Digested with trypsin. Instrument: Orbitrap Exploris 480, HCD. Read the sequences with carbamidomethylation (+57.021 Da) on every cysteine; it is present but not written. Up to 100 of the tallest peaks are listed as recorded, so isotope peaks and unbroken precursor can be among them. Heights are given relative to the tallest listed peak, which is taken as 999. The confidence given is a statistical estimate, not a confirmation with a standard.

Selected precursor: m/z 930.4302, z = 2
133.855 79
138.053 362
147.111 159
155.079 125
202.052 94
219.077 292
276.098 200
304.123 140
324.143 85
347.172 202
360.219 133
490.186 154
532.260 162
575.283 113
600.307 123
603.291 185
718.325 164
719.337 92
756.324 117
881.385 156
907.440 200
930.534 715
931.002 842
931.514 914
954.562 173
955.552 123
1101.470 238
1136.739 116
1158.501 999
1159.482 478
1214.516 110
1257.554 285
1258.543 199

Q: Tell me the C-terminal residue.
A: K (lysine).

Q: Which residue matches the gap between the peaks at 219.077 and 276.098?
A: The step is 57.021; glycine (G) has residue mass 57.021 and matches it.

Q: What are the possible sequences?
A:
#1 AM(ox)GVDLVGGYYDAGDNVK, 0.99

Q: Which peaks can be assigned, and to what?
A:
  147.111 y1
  360.219 y3
  532.260 y5
  603.291 y6
  718.325 y7
  881.385 y8
  1101.470 y10
  1158.501 y11
  219.077 b2
  276.098 b3
  490.186 b5
  155.079 b2-CH4SO

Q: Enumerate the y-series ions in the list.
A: y1, y3, y5, y6, y7, y8, y10 and y11.